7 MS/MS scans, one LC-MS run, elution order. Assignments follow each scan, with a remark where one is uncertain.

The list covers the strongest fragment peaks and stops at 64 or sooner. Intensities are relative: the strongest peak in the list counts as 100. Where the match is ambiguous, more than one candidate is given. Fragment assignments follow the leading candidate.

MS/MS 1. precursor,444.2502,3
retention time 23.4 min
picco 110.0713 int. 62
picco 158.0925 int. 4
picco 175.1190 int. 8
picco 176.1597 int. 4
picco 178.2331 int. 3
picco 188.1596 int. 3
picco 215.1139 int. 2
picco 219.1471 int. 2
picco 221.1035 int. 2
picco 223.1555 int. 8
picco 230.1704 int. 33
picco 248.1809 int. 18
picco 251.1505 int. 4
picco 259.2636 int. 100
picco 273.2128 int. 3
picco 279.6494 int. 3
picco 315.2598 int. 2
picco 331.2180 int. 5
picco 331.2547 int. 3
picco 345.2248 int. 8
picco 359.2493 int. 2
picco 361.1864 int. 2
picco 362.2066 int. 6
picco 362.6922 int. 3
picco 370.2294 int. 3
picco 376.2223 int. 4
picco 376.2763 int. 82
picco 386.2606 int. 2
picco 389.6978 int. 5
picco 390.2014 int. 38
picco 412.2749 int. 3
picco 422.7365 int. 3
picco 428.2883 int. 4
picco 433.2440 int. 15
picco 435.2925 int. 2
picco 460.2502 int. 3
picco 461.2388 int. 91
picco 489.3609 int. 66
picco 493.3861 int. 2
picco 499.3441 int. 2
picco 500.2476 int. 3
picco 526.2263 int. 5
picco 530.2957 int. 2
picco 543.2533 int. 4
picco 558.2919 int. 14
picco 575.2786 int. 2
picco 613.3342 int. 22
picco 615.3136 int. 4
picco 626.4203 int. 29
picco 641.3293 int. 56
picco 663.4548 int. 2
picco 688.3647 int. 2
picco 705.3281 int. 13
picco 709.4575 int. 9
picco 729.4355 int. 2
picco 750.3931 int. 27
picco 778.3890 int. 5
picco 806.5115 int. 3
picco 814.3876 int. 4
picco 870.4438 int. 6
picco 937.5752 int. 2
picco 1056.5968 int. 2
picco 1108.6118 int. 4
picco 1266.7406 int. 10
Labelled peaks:
m/z 376.2763: y1
m/z 489.3609: y2
m/z 626.4203: y3
m/z 390.2014: b1
m/z 461.2388: b2
m/z 558.2919: b3
m/z 705.3281: b4
m/z 359.2493: y1-NH3
m/z 709.4575: y4-CH4SO
m/z 806.5115: y5-CH4SO
m/z 641.3293: b4-CH4SO
m/z 778.3890: b5-CH4SO
m/z 362.2066: a1
m/z 433.2440: a2
m/z 530.2957: a3
m/z 223.1555: internal HI-CO
m/z 251.1505: internal HI
m/z 110.0713: imm H
m/z 230.1704: intact tag
Best candidate: [TMT6plex]-C[Carbamidomethyl]APM[Oxidation]HIK[TMT6plex], secure, 99%
Elemental formula: C52[13C]8H101N13[15N]2O14S2 | Calculated monoisotopic mass: 1329.7303 Da | Precursor mass error: -1.1 ppm | Taxon: Bacillus subtilis

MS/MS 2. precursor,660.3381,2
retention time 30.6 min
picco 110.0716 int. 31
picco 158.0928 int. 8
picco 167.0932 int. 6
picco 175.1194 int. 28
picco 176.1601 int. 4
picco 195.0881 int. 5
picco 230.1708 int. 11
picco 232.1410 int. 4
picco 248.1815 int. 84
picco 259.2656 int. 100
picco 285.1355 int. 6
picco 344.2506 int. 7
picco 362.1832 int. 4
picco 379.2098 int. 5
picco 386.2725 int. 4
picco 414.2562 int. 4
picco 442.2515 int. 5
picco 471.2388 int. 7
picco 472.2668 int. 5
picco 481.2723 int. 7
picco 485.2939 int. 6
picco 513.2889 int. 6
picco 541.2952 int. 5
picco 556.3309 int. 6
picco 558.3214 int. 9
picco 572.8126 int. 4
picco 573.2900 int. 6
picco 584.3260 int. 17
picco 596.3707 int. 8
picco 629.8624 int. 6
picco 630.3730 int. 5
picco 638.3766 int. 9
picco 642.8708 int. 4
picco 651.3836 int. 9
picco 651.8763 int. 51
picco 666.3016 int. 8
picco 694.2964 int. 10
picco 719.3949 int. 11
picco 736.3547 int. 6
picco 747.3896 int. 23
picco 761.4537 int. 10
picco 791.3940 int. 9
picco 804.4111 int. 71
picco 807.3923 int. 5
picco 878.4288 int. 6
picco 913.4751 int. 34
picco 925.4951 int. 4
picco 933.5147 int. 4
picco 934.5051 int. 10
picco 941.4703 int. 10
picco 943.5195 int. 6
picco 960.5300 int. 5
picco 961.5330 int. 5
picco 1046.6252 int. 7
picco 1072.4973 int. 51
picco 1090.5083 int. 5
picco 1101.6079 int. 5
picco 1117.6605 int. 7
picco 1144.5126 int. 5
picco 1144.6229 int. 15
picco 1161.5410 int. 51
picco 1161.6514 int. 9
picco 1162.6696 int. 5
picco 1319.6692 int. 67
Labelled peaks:
m/z 175.1194: y1
m/z 232.1410: y2
m/z 379.2098: y3
m/z 573.2900: y5
m/z 736.3547: y6
m/z 807.3923: y7
m/z 878.4288: y8
m/z 442.2515: b2
m/z 513.2889: b3
m/z 584.3260: b4
m/z 747.3896: b5
m/z 804.4111: b6
m/z 941.4703: b7
m/z 471.2388: b7++
m/z 158.0928: y1-NH3
m/z 362.1832: y3-NH3
m/z 414.2562: a2
m/z 485.2939: a3
m/z 556.3309: a4
m/z 719.3949: a5
m/z 913.4751: a7
m/z 1319.6692: precursor
m/z 110.0716: imm H
m/z 230.1708: intact tag
Best candidate: [TMT6plex]-Q[Ammonia-loss]TAAYGHFGR, favoured, 75%

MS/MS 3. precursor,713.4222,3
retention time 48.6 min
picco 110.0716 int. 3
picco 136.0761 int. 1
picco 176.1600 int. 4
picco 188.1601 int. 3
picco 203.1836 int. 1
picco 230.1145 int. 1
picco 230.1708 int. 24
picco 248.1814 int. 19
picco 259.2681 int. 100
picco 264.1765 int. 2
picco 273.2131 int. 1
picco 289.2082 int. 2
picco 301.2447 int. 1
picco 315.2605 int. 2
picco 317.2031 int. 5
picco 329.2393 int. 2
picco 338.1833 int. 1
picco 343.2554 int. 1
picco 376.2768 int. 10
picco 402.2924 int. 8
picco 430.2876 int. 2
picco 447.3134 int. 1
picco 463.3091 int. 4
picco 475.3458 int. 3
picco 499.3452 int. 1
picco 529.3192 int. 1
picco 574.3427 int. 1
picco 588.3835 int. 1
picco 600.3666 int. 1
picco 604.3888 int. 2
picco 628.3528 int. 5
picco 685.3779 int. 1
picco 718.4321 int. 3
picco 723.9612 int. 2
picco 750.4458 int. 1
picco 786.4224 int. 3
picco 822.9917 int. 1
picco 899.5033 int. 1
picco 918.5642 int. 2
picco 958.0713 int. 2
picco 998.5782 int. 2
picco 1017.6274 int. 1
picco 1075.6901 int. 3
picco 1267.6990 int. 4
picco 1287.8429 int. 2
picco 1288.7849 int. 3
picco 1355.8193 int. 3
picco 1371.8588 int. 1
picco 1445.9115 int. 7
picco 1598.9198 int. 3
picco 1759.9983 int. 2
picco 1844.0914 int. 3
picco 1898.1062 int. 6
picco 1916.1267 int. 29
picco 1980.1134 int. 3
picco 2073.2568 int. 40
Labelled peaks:
m/z 376.2768: y1
m/z 475.3458: y2
m/z 604.3888: y3
m/z 718.4321: y4
m/z 1075.6901: y5
m/z 1287.8429: y7
m/z 1445.9115: y9
m/z 317.2031: b1
m/z 430.2876: b2
m/z 1371.8588: y8-NH3
m/z 628.3528: b4-CH4SO
m/z 685.3779: b5-CH4SO
m/z 786.4224: b6-CH4SO
m/z 899.5033: b7-CH4SO
m/z 998.5782: b8-CH4SO
m/z 1598.9198: b11-CH4SO
m/z 289.2082: a1
m/z 402.2924: a2
m/z 230.1708: intact tag
Best candidate: [TMT6plex]-SIM[Oxidation]DGTIVK[TMT6plex]NEVK[TMT6plex] selected as M+1, probable, 90%
Elemental formula: C85[13C]12H168N19[15N]3O28S | Calculated monoisotopic mass: 2136.2433 Da | Taxon: Bacillus subtilis

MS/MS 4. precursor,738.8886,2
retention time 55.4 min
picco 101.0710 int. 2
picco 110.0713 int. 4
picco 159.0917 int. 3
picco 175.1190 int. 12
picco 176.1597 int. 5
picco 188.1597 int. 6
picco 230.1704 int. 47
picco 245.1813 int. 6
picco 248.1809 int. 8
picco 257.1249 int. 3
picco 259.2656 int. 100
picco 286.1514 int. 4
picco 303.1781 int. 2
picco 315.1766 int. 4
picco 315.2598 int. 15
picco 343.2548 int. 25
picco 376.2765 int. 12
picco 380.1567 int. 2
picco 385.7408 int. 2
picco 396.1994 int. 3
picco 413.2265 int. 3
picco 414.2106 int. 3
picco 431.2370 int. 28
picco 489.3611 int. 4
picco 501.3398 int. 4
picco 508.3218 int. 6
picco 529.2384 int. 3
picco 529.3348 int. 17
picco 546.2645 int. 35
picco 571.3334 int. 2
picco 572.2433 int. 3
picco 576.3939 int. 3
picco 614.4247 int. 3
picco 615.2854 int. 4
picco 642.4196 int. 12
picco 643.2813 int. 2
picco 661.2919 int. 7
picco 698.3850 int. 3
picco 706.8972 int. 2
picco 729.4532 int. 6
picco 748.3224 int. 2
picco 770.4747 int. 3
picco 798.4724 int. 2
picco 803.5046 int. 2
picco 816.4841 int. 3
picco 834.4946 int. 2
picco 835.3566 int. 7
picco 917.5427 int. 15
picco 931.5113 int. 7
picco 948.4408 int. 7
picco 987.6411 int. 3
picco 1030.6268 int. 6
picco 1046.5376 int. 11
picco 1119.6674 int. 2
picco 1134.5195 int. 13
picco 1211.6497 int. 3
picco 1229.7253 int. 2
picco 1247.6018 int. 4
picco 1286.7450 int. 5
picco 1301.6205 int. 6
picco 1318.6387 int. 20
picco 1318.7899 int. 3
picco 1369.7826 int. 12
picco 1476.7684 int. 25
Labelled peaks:
m/z 175.1190: y1
m/z 303.1781: y2
m/z 431.2370: y3
m/z 546.2645: y4
m/z 661.2919: y5
m/z 748.3224: y6
m/z 835.3566: y7
m/z 948.4408: y8
m/z 1134.5195: y9
m/z 343.2548: b1
m/z 529.3348: b2
m/z 642.4196: b3
m/z 729.4532: b4
m/z 816.4841: b5
m/z 931.5113: b6
m/z 1046.5376: b7
m/z 286.1514: y2-NH3
m/z 413.2265: y3-H2O
m/z 414.2106: y3-NH3
m/z 529.2384: y4-NH3
m/z 643.2813: y5-H2O
m/z 798.4724: b5-H2O
m/z 315.2598: a1
m/z 501.3398: a2
m/z 614.4247: a3
m/z 1476.7684: precursor
m/z 257.1249: internal QQ
m/z 101.0710: imm Q
m/z 159.0917: imm W
m/z 230.1704: intact tag
Best candidate: [TMT6plex]-LWLSSN[Deamidated]DQQR, secure, 99%
Elemental formula: C61[13C]4H102N17[15N]O21 | Calculated monoisotopic mass: 1475.7571 Da | Precursor mass error: +3.7 ppm | Taxon: Bacillus subtilis

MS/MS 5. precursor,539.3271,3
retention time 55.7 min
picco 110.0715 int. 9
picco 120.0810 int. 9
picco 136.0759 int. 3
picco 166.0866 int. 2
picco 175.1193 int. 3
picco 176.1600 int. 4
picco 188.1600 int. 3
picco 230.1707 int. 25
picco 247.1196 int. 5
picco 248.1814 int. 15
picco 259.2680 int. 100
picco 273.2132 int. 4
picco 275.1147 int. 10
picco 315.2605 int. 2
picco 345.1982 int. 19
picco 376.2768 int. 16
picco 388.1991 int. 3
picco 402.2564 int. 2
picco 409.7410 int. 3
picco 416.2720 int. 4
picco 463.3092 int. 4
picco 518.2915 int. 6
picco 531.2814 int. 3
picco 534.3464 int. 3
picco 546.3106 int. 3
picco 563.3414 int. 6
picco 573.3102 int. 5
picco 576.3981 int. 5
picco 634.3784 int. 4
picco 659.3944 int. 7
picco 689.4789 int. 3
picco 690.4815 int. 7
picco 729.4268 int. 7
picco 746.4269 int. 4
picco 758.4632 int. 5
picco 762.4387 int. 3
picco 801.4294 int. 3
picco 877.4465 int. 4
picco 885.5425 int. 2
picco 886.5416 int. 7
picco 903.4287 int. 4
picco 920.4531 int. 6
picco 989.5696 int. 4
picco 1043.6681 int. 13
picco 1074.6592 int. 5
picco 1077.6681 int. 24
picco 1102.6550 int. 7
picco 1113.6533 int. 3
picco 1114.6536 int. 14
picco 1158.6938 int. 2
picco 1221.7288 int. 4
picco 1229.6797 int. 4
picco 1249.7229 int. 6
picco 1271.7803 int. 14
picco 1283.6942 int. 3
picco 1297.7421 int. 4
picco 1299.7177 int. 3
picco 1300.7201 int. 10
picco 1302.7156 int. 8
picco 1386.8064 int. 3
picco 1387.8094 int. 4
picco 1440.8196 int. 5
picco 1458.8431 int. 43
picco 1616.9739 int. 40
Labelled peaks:
m/z 376.2768: y1
m/z 1043.6681: y4
m/z 1158.6938: y5
m/z 1271.7803: y6
m/z 345.1982: b1
m/z 573.3102: b3
m/z 120.0810: imm F
m/z 136.0759: imm Y
m/z 230.1707: intact tag
Best candidate: [TMT6plex]-N[Deamidated]LDFYK[TMT6plex]K[TMT6plex], uncertain, 55%

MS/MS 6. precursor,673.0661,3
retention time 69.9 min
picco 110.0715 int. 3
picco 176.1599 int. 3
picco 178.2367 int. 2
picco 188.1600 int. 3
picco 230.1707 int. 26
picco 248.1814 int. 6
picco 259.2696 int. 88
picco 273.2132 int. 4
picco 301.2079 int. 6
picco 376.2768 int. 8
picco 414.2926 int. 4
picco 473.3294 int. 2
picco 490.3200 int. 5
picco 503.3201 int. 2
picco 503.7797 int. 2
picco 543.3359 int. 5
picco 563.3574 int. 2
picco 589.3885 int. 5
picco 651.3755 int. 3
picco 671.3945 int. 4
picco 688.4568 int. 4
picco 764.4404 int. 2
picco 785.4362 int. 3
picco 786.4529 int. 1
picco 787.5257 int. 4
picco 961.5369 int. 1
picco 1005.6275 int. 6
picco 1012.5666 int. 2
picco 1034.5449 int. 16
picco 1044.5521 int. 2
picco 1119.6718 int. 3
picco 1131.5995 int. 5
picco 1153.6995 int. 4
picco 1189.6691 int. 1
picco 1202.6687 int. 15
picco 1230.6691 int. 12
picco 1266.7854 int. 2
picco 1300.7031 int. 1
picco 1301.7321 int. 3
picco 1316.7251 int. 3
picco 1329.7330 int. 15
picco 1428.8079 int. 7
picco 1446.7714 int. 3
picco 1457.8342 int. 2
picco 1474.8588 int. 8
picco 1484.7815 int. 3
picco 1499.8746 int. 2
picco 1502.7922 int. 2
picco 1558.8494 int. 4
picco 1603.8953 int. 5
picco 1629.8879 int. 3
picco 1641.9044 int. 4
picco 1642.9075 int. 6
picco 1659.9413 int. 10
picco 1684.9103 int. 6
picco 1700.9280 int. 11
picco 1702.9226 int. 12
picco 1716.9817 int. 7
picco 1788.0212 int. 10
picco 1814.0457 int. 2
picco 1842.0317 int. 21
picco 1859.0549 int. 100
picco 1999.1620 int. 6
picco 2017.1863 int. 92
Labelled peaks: none
Best candidate: unassigned

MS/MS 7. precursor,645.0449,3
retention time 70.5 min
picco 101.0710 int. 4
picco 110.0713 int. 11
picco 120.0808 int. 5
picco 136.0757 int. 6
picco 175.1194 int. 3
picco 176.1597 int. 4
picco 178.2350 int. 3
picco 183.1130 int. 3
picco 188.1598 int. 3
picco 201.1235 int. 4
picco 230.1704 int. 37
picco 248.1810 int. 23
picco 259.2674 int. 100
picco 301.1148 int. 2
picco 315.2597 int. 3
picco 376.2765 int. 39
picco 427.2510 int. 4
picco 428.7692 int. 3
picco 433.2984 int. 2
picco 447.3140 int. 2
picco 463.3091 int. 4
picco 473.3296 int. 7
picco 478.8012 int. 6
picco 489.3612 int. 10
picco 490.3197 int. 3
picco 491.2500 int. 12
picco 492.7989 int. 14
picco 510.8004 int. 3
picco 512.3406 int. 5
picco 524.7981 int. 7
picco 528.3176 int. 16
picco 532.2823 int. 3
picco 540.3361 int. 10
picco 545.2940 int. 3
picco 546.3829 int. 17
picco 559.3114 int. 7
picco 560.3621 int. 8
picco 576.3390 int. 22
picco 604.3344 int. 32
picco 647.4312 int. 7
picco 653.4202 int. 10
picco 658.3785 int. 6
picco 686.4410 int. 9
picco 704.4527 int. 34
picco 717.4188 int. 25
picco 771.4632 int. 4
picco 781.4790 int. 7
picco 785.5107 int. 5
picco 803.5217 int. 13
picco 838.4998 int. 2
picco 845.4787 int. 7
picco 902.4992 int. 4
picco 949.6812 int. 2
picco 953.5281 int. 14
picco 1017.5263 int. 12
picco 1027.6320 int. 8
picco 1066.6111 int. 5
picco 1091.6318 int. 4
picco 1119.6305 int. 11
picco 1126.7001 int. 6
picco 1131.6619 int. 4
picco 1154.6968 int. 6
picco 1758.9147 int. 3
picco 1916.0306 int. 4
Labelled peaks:
m/z 376.2765: y1
m/z 489.3612: y2
m/z 546.3829: y3
m/z 647.4312: y4
m/z 704.4527: y5
m/z 803.5217: y6
m/z 491.2500: b2
m/z 604.3344: b3
m/z 717.4188: b4
m/z 845.4787: b5
m/z 902.4992: b6
m/z 1017.5263: b7
m/z 686.4410: y5-H2O
m/z 785.5107: y6-H2O
m/z 427.2510: b2-CH4SO
m/z 540.3361: b3-CH4SO
m/z 653.4202: b4-CH4SO
m/z 781.4790: b5-CH4SO
m/z 838.4998: b6-CH4SO
m/z 953.5281: b7-CH4SO
m/z 1066.6111: b8-CH4SO
m/z 576.3390: a3
m/z 301.1148: internal QGN[Deamidated]
m/z 101.0710: imm Q
m/z 230.1704: intact tag
Best candidate: [TMT6plex]-M[Oxidation]NIIQGN[Deamidated]LVGTGLK[TMT6plex], secure, 99%
Elemental formula: C79[13C]8H151N19[15N]2O25S | Calculated monoisotopic mass: 1932.1120 Da | Precursor mass error: +0.5 ppm | Taxon: Bacillus subtilis

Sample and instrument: Material from Bacillus subtilis PY79 was analysed. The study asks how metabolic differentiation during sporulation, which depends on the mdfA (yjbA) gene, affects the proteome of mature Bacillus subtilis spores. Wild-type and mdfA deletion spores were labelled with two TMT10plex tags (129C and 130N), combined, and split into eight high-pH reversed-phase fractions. Proteins were digested with trypsin. The mass spectrometer used for acquisition was Orbitrap Fusion.